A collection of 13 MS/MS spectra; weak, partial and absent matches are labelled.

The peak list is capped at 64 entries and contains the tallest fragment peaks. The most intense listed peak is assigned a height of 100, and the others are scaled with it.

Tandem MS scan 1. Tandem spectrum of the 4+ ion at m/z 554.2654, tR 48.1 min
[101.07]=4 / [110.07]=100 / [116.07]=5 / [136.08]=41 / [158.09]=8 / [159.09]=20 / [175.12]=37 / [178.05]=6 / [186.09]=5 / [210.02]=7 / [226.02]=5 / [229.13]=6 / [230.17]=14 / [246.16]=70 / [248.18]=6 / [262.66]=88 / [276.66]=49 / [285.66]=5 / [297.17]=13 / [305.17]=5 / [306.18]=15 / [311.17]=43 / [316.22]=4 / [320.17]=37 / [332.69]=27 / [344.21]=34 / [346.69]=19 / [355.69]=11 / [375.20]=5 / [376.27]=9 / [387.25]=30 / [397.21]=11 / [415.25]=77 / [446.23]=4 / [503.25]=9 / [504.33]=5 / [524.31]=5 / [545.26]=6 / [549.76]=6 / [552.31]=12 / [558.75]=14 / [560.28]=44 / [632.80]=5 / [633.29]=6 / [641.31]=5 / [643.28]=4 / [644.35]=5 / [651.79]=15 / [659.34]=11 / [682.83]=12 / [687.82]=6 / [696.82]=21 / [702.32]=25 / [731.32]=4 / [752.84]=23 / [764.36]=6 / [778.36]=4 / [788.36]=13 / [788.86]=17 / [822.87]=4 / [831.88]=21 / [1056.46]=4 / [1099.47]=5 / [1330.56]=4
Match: no peptide assigned

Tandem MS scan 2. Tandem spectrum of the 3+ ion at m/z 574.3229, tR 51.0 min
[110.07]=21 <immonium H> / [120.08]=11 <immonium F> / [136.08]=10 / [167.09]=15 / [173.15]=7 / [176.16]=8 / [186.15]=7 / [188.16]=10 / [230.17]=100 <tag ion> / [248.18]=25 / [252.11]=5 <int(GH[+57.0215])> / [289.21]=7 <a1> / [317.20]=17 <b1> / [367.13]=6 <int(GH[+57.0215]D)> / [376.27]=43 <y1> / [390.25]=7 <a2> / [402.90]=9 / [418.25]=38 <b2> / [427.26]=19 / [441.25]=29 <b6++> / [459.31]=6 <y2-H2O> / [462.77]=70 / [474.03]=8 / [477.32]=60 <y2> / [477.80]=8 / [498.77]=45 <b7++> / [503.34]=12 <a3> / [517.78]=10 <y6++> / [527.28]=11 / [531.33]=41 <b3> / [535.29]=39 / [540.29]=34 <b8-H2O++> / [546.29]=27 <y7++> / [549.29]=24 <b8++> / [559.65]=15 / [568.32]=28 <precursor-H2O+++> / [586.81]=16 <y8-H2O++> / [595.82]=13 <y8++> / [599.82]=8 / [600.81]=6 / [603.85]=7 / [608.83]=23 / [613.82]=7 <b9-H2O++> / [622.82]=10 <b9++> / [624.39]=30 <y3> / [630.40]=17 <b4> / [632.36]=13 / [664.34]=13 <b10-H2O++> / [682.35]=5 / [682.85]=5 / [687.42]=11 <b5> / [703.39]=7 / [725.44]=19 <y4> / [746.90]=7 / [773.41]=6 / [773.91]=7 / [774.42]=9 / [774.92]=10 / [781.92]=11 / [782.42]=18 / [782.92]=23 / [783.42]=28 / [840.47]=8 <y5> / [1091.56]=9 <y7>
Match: [+229.1629]-STLVGH[+57.0215]DTFTK[+229.1629]
How sure: 0.90

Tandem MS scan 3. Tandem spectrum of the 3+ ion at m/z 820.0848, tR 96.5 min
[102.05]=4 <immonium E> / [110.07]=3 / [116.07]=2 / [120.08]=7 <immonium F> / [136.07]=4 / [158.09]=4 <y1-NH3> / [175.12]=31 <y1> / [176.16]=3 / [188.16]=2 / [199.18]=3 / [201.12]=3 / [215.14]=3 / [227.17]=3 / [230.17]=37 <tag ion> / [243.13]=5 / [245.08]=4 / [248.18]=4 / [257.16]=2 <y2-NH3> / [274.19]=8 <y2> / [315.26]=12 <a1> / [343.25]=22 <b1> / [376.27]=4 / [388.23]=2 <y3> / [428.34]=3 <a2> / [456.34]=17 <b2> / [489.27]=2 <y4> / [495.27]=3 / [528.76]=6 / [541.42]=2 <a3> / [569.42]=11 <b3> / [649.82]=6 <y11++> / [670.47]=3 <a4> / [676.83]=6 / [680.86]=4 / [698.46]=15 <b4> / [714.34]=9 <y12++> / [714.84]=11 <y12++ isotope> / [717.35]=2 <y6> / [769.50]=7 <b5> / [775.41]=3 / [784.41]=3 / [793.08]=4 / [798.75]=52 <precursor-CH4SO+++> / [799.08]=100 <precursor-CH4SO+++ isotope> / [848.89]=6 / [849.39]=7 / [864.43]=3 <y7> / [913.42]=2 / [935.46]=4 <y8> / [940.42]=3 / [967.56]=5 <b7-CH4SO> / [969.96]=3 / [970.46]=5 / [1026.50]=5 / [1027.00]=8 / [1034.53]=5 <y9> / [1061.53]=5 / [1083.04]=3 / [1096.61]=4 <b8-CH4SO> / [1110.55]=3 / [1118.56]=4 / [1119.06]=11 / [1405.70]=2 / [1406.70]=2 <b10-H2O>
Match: [+229.1629]-LLLEAM[+15.9949]DELEVAFNNTNVR with a sodium ion in place of a proton (+21.982 Da) (unlocalised)
How sure: 0.90

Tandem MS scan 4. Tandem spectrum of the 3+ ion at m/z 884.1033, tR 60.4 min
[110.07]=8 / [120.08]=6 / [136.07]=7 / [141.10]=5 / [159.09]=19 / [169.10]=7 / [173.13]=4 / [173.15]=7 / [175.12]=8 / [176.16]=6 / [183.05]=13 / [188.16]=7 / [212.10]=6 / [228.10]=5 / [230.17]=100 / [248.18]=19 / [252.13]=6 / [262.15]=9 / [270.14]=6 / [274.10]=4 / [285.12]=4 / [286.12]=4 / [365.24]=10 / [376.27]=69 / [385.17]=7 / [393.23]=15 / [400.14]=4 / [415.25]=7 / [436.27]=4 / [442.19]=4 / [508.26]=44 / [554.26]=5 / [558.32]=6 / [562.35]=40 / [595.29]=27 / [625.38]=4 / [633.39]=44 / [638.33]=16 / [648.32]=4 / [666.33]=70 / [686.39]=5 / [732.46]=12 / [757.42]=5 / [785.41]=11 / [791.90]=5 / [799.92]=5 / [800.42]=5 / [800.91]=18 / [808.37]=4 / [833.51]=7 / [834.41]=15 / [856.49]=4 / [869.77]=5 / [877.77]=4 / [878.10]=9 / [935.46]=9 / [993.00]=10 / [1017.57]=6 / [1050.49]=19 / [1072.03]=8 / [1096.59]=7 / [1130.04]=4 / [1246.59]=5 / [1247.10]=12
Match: no reliable match

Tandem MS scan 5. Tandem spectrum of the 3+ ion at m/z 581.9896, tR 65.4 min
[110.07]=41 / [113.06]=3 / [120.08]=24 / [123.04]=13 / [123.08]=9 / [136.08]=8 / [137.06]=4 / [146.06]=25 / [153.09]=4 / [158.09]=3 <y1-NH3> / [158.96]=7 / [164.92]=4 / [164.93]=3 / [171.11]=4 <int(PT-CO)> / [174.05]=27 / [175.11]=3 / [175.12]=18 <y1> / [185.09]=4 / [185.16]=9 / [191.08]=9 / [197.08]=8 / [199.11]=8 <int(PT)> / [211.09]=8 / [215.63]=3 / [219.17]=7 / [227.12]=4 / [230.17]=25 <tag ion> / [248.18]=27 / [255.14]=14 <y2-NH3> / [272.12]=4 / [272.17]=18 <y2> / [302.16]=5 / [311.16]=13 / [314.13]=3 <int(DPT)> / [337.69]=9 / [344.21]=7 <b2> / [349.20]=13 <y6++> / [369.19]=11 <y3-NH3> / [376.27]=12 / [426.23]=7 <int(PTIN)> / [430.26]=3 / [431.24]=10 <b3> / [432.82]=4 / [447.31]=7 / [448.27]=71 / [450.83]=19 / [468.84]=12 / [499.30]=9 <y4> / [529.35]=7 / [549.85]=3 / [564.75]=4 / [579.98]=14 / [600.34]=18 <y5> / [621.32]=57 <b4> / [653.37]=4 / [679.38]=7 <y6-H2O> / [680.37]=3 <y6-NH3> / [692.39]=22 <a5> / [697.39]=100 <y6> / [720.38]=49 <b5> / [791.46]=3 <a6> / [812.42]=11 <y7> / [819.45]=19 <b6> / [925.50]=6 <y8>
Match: [+229.1629]-GGSW[+3.9949]VVIDPTINPR
How sure: 0.90

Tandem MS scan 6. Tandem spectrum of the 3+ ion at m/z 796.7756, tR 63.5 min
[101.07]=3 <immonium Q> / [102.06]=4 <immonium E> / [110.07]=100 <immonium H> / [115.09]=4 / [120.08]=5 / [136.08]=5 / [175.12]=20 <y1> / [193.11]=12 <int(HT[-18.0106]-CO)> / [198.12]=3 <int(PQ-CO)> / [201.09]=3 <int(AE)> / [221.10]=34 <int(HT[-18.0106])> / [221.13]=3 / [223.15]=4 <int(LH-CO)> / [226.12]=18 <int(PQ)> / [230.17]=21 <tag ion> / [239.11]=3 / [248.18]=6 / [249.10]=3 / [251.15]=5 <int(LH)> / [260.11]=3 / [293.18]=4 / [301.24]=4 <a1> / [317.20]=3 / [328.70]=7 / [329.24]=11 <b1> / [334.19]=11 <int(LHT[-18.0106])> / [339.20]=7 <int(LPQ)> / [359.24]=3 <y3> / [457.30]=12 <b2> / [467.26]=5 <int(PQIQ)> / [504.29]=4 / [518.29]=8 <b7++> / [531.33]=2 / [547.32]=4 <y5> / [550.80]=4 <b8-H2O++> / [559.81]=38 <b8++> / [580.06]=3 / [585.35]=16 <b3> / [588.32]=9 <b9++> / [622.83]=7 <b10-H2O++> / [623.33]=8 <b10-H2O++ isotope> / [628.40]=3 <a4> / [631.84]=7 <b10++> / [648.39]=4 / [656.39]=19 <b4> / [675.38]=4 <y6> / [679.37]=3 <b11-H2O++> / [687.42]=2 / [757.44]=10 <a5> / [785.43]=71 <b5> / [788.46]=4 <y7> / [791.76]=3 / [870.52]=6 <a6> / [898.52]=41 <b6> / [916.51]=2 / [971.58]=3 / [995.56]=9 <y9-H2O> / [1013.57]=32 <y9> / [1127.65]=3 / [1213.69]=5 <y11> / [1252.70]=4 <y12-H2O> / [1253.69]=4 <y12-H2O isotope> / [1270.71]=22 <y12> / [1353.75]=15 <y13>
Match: [+229.1629]-VQQAELHT[-18.0106]GSLPQIQSTALR
How sure: 0.90

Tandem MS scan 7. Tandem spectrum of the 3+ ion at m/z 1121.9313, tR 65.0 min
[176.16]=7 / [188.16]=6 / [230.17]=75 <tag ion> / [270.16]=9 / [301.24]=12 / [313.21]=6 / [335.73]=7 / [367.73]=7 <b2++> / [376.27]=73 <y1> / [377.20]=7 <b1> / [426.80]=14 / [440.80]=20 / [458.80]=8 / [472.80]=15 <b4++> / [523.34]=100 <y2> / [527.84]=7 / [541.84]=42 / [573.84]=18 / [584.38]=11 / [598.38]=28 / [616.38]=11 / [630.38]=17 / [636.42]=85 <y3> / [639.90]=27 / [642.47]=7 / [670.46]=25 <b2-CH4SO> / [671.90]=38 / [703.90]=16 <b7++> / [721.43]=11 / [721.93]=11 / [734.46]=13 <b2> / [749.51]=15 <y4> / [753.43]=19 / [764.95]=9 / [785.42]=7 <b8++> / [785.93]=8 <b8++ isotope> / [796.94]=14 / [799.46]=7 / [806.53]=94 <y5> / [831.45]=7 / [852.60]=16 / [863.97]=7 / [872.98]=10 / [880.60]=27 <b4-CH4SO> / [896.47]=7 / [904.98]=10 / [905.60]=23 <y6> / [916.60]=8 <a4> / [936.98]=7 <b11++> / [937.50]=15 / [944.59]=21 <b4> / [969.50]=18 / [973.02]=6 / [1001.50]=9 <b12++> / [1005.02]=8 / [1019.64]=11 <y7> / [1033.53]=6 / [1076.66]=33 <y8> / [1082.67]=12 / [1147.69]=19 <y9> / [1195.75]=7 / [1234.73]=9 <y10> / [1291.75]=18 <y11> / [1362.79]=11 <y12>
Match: [+229.1629]-M[+15.9949]K[+229.1629]PLWIM[+31.9898]YSSEEAGSAGNVGIIFK[+229.1629]
How sure: 0.65
Runners-up: [+229.1629]-M[+15.9949]K[+229.1629]PLW[+31.9898]IMYSSEEAGSAGNVGIIFK[+229.1629] (0.25)
The site of the modification is ambiguous.

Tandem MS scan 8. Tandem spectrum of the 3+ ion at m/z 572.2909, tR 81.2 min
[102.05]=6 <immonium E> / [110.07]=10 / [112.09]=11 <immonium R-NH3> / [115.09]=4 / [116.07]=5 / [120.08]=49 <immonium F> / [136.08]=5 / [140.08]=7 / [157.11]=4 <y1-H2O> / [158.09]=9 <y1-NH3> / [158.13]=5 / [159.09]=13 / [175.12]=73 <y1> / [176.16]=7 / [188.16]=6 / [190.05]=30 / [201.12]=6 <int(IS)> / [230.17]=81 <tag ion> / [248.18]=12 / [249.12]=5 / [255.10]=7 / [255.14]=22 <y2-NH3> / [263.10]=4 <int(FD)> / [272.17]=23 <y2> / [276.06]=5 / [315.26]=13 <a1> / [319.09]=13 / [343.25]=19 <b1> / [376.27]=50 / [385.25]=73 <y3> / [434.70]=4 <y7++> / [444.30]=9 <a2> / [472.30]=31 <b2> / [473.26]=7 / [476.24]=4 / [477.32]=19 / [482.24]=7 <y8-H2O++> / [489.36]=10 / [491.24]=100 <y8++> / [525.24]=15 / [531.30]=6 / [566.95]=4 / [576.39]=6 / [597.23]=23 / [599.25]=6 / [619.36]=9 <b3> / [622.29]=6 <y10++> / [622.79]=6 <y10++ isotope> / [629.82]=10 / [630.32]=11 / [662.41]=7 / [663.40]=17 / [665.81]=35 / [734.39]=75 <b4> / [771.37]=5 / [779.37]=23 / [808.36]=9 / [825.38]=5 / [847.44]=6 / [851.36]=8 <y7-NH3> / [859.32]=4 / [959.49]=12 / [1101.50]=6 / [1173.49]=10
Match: [+229.1629]-LEFDISVC[+57.0215]DLPR, carrying a sodium ion in place of a proton (+21.982 Da) at an undetermined site
How sure: 0.90

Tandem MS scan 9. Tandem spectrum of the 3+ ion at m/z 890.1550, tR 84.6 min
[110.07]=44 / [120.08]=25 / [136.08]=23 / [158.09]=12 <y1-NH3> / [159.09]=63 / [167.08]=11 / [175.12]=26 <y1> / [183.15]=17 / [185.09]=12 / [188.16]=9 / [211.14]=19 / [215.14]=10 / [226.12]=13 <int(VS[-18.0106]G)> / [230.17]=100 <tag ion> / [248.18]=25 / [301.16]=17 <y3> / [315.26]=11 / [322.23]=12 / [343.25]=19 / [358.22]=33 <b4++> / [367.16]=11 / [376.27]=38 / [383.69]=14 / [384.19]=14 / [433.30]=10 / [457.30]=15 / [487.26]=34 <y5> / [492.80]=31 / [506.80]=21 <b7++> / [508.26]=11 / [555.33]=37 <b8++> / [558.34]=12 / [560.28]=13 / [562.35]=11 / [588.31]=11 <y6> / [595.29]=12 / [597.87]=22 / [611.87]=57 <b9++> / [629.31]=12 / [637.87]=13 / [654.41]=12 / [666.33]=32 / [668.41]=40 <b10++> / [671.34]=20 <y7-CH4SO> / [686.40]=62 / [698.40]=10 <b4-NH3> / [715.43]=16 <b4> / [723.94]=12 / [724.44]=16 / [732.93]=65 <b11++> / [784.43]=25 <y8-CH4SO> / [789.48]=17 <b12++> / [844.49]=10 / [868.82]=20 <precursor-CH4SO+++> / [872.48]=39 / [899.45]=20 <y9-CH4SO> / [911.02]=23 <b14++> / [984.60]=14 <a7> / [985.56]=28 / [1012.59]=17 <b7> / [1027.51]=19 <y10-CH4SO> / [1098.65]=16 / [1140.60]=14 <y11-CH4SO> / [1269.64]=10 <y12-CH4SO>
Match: [+229.1629]-TLRDPSLPLLELQDIM[+15.9949]TSVS[-18.0106]GR
How sure: 0.80
Runners-up: [+229.1629]-TLRDPSLPLLELQDIM[+15.9949]TS[-18.0106]VSGR (0.10); none of these (0.10)
The site of the modification is ambiguous.

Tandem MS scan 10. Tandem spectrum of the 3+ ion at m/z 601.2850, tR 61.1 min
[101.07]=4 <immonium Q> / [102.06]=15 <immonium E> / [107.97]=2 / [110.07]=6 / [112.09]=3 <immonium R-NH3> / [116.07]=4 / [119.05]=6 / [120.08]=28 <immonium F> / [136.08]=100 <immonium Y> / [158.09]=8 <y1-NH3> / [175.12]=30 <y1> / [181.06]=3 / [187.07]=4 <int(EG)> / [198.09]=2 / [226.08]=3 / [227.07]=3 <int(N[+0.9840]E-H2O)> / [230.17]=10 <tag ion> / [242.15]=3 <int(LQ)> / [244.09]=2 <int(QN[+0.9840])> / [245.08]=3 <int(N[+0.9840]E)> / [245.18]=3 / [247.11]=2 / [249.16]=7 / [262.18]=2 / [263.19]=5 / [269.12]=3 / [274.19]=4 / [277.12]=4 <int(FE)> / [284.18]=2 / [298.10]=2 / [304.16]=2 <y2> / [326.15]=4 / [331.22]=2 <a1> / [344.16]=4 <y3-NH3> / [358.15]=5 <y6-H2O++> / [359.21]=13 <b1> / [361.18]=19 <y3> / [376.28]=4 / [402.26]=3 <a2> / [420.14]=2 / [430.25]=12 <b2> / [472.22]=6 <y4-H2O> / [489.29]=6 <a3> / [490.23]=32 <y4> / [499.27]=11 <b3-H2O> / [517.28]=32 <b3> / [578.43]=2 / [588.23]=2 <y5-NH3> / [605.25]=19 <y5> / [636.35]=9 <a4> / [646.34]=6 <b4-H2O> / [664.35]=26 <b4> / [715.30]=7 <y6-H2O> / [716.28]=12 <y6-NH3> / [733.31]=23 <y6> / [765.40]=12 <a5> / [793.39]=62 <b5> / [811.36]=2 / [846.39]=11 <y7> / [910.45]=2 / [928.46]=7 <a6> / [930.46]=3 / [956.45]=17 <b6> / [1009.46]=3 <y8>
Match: [+229.1629]-EASFEYLQN[+0.9840]EGER
How sure: 0.99

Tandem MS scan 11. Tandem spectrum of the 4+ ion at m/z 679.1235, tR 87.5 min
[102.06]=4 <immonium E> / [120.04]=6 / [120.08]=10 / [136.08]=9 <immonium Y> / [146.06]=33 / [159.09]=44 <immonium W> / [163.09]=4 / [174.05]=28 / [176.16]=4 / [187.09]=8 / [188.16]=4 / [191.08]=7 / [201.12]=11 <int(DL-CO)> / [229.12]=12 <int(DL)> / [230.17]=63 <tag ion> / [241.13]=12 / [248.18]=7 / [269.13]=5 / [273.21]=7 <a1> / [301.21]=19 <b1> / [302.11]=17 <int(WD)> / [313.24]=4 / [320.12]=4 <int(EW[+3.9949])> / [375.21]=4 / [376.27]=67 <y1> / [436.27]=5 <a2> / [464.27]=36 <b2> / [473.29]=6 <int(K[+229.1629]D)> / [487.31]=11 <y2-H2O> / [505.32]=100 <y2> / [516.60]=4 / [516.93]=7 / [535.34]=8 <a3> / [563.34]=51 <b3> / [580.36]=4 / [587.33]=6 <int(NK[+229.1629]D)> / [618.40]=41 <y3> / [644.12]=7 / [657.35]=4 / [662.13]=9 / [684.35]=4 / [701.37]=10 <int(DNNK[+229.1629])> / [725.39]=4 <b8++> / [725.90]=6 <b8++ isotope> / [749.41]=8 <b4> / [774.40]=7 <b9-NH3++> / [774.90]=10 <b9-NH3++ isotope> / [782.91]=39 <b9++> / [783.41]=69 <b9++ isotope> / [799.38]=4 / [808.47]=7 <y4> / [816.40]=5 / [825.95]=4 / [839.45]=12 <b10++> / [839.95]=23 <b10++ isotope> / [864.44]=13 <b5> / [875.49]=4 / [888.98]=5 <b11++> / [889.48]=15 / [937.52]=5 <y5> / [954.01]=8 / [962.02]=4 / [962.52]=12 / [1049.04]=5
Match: [+229.1629]-AYVWDNNK[+229.1629]DLVEW[+3.9949]LEK[+229.1629]
How sure: 0.90

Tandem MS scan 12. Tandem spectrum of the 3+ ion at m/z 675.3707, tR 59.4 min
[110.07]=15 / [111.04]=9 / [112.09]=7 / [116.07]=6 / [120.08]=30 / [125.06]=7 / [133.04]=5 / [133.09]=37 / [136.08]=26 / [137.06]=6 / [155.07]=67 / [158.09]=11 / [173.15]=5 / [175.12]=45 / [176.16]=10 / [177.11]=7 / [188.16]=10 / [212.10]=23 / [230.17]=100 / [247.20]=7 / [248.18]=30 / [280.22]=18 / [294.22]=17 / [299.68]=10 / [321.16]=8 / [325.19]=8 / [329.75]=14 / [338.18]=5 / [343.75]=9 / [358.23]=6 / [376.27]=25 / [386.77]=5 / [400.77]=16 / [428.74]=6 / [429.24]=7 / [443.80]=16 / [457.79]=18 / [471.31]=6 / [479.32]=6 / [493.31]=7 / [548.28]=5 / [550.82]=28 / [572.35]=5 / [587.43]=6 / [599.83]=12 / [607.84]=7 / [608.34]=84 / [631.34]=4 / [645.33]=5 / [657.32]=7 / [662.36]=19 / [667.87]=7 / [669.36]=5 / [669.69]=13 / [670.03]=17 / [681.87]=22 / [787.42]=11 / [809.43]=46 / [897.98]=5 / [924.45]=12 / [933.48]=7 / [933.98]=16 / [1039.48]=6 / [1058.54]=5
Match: unidentified

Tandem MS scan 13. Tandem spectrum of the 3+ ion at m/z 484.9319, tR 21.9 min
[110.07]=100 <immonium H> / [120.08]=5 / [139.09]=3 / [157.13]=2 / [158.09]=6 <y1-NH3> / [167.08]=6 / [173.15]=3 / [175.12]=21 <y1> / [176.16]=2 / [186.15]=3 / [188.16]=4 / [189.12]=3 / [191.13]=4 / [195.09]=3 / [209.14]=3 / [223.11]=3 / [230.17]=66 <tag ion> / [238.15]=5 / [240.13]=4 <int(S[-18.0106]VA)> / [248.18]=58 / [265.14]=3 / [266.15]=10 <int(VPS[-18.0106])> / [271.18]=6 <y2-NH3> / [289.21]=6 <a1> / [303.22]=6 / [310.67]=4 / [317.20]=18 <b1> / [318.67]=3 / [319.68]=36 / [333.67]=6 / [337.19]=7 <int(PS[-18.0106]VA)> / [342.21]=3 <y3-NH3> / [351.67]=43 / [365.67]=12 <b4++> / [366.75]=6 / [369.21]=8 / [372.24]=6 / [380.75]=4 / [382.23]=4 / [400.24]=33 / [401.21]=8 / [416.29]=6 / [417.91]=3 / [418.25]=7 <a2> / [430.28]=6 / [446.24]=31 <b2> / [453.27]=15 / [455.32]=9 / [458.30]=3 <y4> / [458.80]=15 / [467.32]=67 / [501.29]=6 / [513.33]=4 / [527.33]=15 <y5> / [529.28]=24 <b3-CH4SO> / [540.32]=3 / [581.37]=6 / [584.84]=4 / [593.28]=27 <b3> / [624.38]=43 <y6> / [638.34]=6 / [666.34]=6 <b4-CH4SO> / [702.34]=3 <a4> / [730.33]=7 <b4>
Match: [+229.1629]-SEM[+15.9949]HVPS[-18.0106]VALR
How sure: 0.90

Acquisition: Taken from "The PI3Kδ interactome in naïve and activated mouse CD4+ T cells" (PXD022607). The specimen is from Mus musculus. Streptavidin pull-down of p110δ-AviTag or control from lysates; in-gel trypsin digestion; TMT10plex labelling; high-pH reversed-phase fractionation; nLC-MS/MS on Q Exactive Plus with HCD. Sample conditions: material: CD4+ T cell blasts; extract: streptavidin affinity purification; mixed: p110δ-AviTag vs control pull-down, unstimulated vs TCR-stimulated. The proteins underwent trypsin digestion. Spectra were acquired by HCD fragmentation; the instrument was Q Exactive Plus.